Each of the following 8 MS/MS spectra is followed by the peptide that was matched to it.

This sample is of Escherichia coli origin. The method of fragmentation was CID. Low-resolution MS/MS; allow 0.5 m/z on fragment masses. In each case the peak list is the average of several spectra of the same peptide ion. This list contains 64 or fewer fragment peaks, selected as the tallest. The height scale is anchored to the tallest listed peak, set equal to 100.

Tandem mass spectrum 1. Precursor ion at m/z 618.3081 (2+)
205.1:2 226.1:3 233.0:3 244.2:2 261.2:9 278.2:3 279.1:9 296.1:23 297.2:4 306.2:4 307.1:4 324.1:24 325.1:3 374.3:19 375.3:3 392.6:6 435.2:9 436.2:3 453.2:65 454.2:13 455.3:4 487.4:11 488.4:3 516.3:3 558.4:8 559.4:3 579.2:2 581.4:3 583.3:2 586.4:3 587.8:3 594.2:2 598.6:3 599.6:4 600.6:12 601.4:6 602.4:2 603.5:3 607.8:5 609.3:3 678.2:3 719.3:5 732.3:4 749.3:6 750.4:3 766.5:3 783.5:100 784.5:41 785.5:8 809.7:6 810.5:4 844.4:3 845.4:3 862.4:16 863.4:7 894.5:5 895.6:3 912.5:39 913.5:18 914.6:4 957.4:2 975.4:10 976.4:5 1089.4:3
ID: C(+57.02)YEPQALLNK
Conf.: firm
Chemical formula: C54H86N14O17S; From protein: 4-alpha-glucanotransferase (malQ, P15977); Protein positions: 131-140; Taxon: Escherichia coli
What each peak is:
205.1 2 unassigned
226.1 3 unassigned
233.0 3 unassigned
244.2 2 y2-NH3
261.2 9 y2
278.2 3 unassigned
279.1 9 unassigned
296.1 23 a2
297.2 4 unassigned
306.2 4 b2-H2O
307.1 4 unassigned
324.1 24 b2
325.1 3 unassigned
374.3 19 y3
375.3 3 y3 iso1
392.6 6 unassigned
435.2 9 b3-H2O
436.2 3 b3-H2O iso1
453.2 65 b3
454.2 13 b3 iso1
455.3 4 unassigned
487.4 11 y4
488.4 3 y4 iso1
516.3 3 unassigned
558.4 8 y5
559.4 3 y5 iso1
579.2 2 unassigned
581.4 3 unassigned
583.3 2 unassigned
586.4 3 unassigned
587.8 3 unassigned
594.2 2 unassigned
598.6 3 unassigned
599.6 4 unassigned
600.6 12 unassigned
601.4 6 unassigned
602.4 2 unassigned
603.5 3 unassigned
607.8 5 unassigned
609.3 3 prec-H2O++
678.2 3 b5
719.3 5 unassigned
732.3 4 b6-NH3
749.3 6 b6
750.4 3 b6 iso1
766.5 3 y7-NH3
783.5 100 y7
784.5 41 y7 iso1
785.5 8 unassigned
809.7 6 unassigned
810.5 4 unassigned
844.4 3 b7-H2O
845.4 3 b7-NH3
862.4 16 b7
863.4 7 b7 iso1
894.5 5 y8-H2O
895.6 3 unassigned
912.5 39 y8
913.5 18 y8 iso1
914.6 4 unassigned
957.4 2 b8-H2O
975.4 10 b8
976.4 5 b8 iso1
1089.4 3 unassigned

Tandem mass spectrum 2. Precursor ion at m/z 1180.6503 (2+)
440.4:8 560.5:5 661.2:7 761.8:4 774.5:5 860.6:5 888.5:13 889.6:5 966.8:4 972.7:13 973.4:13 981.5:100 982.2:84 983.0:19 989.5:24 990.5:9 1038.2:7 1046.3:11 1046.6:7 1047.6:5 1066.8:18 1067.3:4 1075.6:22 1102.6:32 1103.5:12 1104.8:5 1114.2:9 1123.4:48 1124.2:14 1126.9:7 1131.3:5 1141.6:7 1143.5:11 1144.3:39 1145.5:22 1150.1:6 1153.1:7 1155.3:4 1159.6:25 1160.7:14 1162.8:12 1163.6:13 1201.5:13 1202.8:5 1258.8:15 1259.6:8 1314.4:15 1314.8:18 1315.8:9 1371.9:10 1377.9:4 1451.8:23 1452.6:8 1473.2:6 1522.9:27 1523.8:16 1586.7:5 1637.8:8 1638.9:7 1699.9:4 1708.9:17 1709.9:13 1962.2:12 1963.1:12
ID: DIGLPGVADAHIVLTNLTSQIGR
Conf.: firm
Chemical formula: C103H174N30O33; From protein: Uncharacterized lipoprotein YceB (yceB, P0AB26); Protein positions: 45-67; Taxon: Escherichia coli
What each peak is:
440.4 8 unassigned
560.5 5 unassigned
661.2 7 y6
761.8 4 y14++
774.5 5 y7
860.6 5 unassigned
888.5 13 y8
889.6 5 y8 iso1
966.8 4 unassigned
972.7 13 y19-H2O++
973.4 13 unassigned
981.5 100 y19++
982.2 84 unassigned
983.0 19 unassigned
989.5 24 y9
990.5 9 y9 iso1
1038.2 7 y20++
1046.3 11 unassigned
1046.6 7 b11
1047.6 5 b11 iso1
1066.8 18 y21++
1067.3 4 unassigned
1075.6 22 unassigned
1102.6 32 y10
1103.5 12 y10 iso1
1104.8 5 unassigned
1114.2 9 y22-H2O++
1123.4 48 y22++
1124.2 14 unassigned
1126.9 7 unassigned
1131.3 5 unassigned
1141.6 7 b12-H2O
1143.5 11 unassigned
1144.3 39 unassigned
1145.5 22 unassigned
1150.1 6 unassigned
1153.1 7 unassigned
1155.3 4 unassigned
1159.6 25 b12
1160.7 14 b12 iso1
1162.8 12 unassigned
1163.6 13 unassigned
1201.5 13 unassigned
1202.8 5 unassigned
1258.8 15 b13
1259.6 8 unassigned
1314.4 15 unassigned
1314.8 18 y12
1315.8 9 y12 iso1
1371.9 10 unassigned
1377.9 4 unassigned
1451.8 23 y13
1452.6 8 unassigned
1473.2 6 unassigned
1522.9 27 y14
1523.8 16 y14 iso1
1586.7 5 b16
1637.8 8 y15
1638.9 7 y15 iso1
1699.9 4 b17
1708.9 17 y16
1709.9 13 y16 iso1
1962.2 12 y19
1963.1 12 y19 iso1

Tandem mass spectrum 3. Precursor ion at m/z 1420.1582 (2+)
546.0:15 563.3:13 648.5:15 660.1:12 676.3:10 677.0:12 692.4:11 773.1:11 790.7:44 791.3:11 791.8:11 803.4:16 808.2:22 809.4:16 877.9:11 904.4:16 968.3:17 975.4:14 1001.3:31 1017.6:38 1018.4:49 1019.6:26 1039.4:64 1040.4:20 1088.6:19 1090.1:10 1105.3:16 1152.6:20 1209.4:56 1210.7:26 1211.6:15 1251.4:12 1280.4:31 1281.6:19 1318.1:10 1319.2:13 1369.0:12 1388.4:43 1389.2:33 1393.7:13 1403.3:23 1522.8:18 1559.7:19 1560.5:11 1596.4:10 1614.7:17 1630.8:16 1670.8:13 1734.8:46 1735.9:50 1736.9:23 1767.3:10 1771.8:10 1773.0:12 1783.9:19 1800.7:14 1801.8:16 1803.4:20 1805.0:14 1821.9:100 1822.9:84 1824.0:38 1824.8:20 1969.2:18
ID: GFNNFIDPISPDELAGLAM(+15.99)ESEVDSR
Conf.: good
Chemical formula: C122H187N31O45S; From protein: Ribosomal protein uL16 3-hydroxylase (roxA, P27431); Protein positions: 27-52; Taxon: Escherichia coli
What each peak is:
546.0 15 unassigned
563.3 13 b5-NH3
648.5 15 unassigned
660.1 12 unassigned
676.3 10 b6-NH3
677.0 12 unassigned
692.4 11 y6
773.1 11 unassigned
790.7 44 unassigned
791.3 11 b7-NH3
791.8 11 unassigned
803.4 16 unassigned
808.2 22 b7
809.4 16 unassigned
877.9 11 unassigned
904.4 16 unassigned
968.3 17 y8
975.4 14 unassigned
1001.3 31 b9-NH3
1017.6 38 unassigned
1018.4 49 b9
1019.6 26 b9 iso1
1039.4 64 y9
1040.4 20 y9 iso1
1088.6 19 b10-NH3
1090.1 10 unassigned
1105.3 16 b10
1152.6 20 y10
1209.4 56 y11
1210.7 26 unassigned
1211.6 15 unassigned
1251.4 12 unassigned
1280.4 31 y12
1281.6 19 y12 iso1
1318.1 10 y24++
1319.2 13 unassigned
1369.0 12 unassigned
1388.4 43 unassigned
1389.2 33 unassigned
1393.7 13 y13
1403.3 23 unassigned
1522.8 18 y14
1559.7 19 b14
1560.5 11 b14 iso1
1596.4 10 unassigned
1614.7 17 unassigned
1630.8 16 b15
1670.8 13 b16-NH3
1734.8 46 y16
1735.9 50 y16 iso1
1736.9 23 unassigned
1767.3 10 unassigned
1771.8 10 unassigned
1773.0 12 unassigned
1783.9 19 b17-NH3
1800.7 14 b17
1801.8 16 b17 iso1
1803.4 20 unassigned
1805.0 14 unassigned
1821.9 100 y17
1822.9 84 y17 iso1
1824.0 38 unassigned
1824.8 20 unassigned
1969.2 18 unassigned

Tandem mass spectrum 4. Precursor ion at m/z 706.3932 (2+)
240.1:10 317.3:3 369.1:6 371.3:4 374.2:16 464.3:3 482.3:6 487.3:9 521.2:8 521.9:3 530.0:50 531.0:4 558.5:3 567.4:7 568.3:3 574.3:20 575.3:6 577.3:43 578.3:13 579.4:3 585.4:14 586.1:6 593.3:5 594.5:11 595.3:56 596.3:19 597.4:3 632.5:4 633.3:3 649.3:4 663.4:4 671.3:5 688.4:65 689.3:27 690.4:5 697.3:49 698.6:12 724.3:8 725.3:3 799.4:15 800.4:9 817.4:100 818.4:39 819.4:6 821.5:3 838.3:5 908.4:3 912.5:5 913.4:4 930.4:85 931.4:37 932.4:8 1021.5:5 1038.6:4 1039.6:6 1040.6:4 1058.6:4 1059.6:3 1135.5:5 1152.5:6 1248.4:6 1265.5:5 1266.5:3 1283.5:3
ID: E(-18.01)LEKLENSLGGIK
Conf.: firm
Chemical formula: C62H106N16O21; From protein: Small ribosomal subunit protein uS2 (rpsB, P0A7V0); Protein positions: 140-152; Taxon: Escherichia coli
What each peak is:
240.1 10 unassigned
317.3 3 y3
369.1 6 unassigned
371.3 4 unassigned
374.2 16 y4
464.3 3 b4-H2O
482.3 6 b4
487.3 9 y5
521.2 8 unassigned
521.9 3 unassigned
530.0 50 y10++
531.0 4 unassigned
558.5 3 unassigned
567.4 7 a5
568.3 3 unassigned
574.3 20 y6
575.3 6 y6 iso1
577.3 43 b5-H2O
578.3 13 unassigned
579.4 3 unassigned
585.4 14 y11-H2O++
586.1 6 unassigned
593.3 5 unassigned
594.5 11 y11++
595.3 56 b5
596.3 19 b5 iso1
597.4 3 unassigned
632.5 4 unassigned
633.3 3 unassigned
649.3 4 unassigned
663.4 4 unassigned
671.3 5 y7-NH3
688.4 65 y7
689.3 27 y7 iso1
690.4 5 unassigned
697.3 49 prec-H2O++
698.6 12 unassigned
724.3 8 b6
725.3 3 b6 iso1
799.4 15 y8-H2O
800.4 9 unassigned
817.4 100 y8
818.4 39 y8 iso1
819.4 6 unassigned
821.5 3 unassigned
838.3 5 b7
908.4 3 b8-NH3
912.5 5 y9-H2O
913.4 4 unassigned
930.4 85 y9
931.4 37 y9 iso1
932.4 8 unassigned
1021.5 5 b9-NH3
1038.6 4 b9
1039.6 6 unassigned
1040.6 4 unassigned
1058.6 4 y10
1059.6 3 y10 iso1
1135.5 5 b11-NH3
1152.5 6 b11
1248.4 6 unassigned
1265.5 5 b12
1266.5 3 b12 iso1
1283.5 3 unassigned

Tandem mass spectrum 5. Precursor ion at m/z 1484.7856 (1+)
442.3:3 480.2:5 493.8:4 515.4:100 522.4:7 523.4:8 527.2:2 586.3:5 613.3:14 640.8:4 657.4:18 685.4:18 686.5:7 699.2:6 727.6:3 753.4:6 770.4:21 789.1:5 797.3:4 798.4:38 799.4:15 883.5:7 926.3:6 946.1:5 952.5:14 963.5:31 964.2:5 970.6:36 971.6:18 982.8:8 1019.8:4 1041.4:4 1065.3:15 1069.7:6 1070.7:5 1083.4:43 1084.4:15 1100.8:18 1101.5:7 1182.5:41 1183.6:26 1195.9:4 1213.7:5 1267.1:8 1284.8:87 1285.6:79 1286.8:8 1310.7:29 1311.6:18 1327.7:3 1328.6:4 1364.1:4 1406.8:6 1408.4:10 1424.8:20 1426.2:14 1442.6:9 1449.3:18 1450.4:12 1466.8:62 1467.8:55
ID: AEAIHYIGDLVQR
Conf.: firm
Chemical formula: C66H105N19O20; From protein: DNA-directed RNA polymerase subunit alpha (rpoA, P0A7Z4); Protein positions: 272-284; Taxon: Escherichia coli
What each peak is:
442.3 3 unassigned
480.2 5 unassigned
493.8 4 unassigned
515.4 100 y4
522.4 7 unassigned
523.4 8 unassigned
527.2 2 unassigned
586.3 5 unassigned
613.3 14 y5-NH3
640.8 4 unassigned
657.4 18 a6
685.4 18 b6
686.5 7 b6 iso1
699.2 6 unassigned
727.6 3 unassigned
753.4 6 unassigned
770.4 21 a7
789.1 5 unassigned
797.3 4 unassigned
798.4 38 b7
799.4 15 b7 iso1
883.5 7 unassigned
926.3 6 unassigned
946.1 5 unassigned
952.5 14 b9-H2O
963.5 31 y8
964.2 5 unassigned
970.6 36 b9
971.6 18 b9 iso1
982.8 8 unassigned
1019.8 4 unassigned
1041.4 4 unassigned
1065.3 15 unassigned
1069.7 6 unassigned
1070.7 5 unassigned
1083.4 43 b10
1084.4 15 b10 iso1
1100.8 18 y9
1101.5 7 unassigned
1182.5 41 b11
1183.6 26 b11 iso1
1195.9 4 unassigned
1213.7 5 y10
1267.1 8 unassigned
1284.8 87 y11
1285.6 79 unassigned
1286.8 8 unassigned
1310.7 29 b12
1311.6 18 b12 iso1
1327.7 3 unassigned
1328.6 4 unassigned
1364.1 4 unassigned
1406.8 6 unassigned
1408.4 10 unassigned
1424.8 20 unassigned
1426.2 14 unassigned
1442.6 9 unassigned
1449.3 18 unassigned
1450.4 12 unassigned
1466.8 62 prec-H2O
1467.8 55 unassigned

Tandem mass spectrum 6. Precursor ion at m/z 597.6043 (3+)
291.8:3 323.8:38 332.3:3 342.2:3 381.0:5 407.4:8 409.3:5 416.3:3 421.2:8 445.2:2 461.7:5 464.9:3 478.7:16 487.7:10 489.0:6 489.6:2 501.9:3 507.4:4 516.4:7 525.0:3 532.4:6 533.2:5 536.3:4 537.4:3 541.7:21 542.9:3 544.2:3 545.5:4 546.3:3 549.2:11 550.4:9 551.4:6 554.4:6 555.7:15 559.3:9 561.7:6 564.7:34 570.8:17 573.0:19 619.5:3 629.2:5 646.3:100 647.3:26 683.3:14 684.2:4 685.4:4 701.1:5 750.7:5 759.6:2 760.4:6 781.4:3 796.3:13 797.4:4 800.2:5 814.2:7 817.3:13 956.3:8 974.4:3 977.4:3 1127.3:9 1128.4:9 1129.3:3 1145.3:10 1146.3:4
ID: ETSHVM(+15.99)LC(+57.02)GNPQM(+15.99)VR
Conf.: firm
Chemical formula: C71H119N23O25S3; From protein: Flavodoxin/ferredoxin--NADP reductase (fpr, P28861); Protein positions: 205-219; Taxon: Escherichia coli
What each peak is:
291.8 3 unassigned
323.8 38 y5++
332.3 3 unassigned
342.2 3 unassigned
381.0 5 unassigned
407.4 8 unassigned
409.3 5 y7++
416.3 3 unassigned
421.2 8 y3
445.2 2 unassigned
461.7 5 unassigned
464.9 3 unassigned
478.7 16 b8-H2O++
487.7 10 b8++
489.0 6 unassigned
489.6 2 unassigned
501.9 3 unassigned
507.4 4 unassigned
516.4 7 unassigned
525.0 3 unassigned
532.4 6 unassigned
533.2 5 unassigned
536.3 4 unassigned
537.4 3 unassigned
541.7 21 unassigned
542.9 3 unassigned
544.2 3 unassigned
545.5 4 unassigned
546.3 3 unassigned
549.2 11 y4
550.4 9 unassigned
551.4 6 unassigned
554.4 6 unassigned
555.7 15 unassigned
559.3 9 unassigned
561.7 6 unassigned
564.7 34 b10-H2O++ or b10-NH3++
570.8 17 unassigned
573.0 19 b10++
619.5 3 unassigned
629.2 5 y5-NH3
646.3 100 y5
647.3 26 y5 iso1
683.3 14 b6-H2O
684.2 4 b6-H2O iso1
685.4 4 unassigned
701.1 5 unassigned
750.7 5 unassigned
759.6 2 unassigned
760.4 6 y6
781.4 3 unassigned
796.3 13 b7-H2O
797.4 4 b7-H2O iso1
800.2 5 unassigned
814.2 7 b7
817.3 13 y7
956.3 8 b8-H2O
974.4 3 b8
977.4 3 y8
1127.3 9 b10-H2O
1128.4 9 b10-NH3
1129.3 3 b10-NH3 iso1
1145.3 10 b10
1146.3 4 b10 iso1

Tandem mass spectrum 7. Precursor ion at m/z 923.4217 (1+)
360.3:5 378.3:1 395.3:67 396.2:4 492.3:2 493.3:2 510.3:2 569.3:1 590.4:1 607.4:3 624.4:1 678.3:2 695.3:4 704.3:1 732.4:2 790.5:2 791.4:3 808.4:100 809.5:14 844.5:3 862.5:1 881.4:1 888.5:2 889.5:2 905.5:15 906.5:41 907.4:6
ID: DLANDGYR
Conf.: firm
Chemical formula: C38H58N12O15; From protein: Large ribosomal subunit protein uL3 (rplC, P60438); Protein positions: 39-46; Taxon: Escherichia coli
What each peak is:
360.3 5 unassigned
378.3 1 unassigned
395.3 67 y3
396.2 4 unassigned
492.3 2 unassigned
493.3 2 unassigned
510.3 2 y4
569.3 1 unassigned
590.4 1 unassigned
607.4 3 unassigned
624.4 1 unassigned
678.3 2 unassigned
695.3 4 y6
704.3 1 unassigned
732.4 2 unassigned
790.5 2 unassigned
791.4 3 unassigned
808.4 100 y7
809.5 14 y7 iso1
844.5 3 unassigned
862.5 1 unassigned
881.4 1 unassigned
888.5 2 unassigned
889.5 2 unassigned
905.5 15 prec-H2O
906.5 41 prec-NH3
907.4 6 unassigned

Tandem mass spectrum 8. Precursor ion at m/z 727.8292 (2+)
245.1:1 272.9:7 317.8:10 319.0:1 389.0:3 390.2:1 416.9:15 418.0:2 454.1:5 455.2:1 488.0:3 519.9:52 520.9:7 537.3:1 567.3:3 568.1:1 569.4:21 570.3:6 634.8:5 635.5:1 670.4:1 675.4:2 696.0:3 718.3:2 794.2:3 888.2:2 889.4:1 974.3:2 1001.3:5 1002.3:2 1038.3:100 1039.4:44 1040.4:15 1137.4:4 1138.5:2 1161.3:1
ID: DAMVPM(+15.99)GGLLC(+57.02)M(+15.99)K
Conf.: firm
Chemical formula: C59H103N15O19S4; From protein: Tryptophanase (tnaA, P0A853); Protein positions: 271-283; Taxon: Escherichia coli
What each peak is:
245.1 1 unassigned
272.9 7 unassigned
317.8 10 b3
319.0 1 unassigned
389.0 3 a4
390.2 1 unassigned
416.9 15 b4
418.0 2 b4 iso1
454.1 5 y3
455.2 1 y3 iso1
488.0 3 unassigned
519.9 52 y9++
520.9 7 unassigned
537.3 1 unassigned
567.3 3 y4
568.1 1 unassigned
569.4 21 y10++
570.3 6 unassigned
634.8 5 y11++
635.5 1 unassigned
670.4 1 unassigned
675.4 2 unassigned
696.0 3 unassigned
718.3 2 b7
794.2 3 y7
888.2 2 b9
889.4 1 unassigned
974.3 2 unassigned
1001.3 5 b10
1002.3 2 b10 iso1
1038.3 100 y9
1039.4 44 y9 iso1
1040.4 15 unassigned
1137.4 4 y10
1138.5 2 y10 iso1
1161.3 1 b11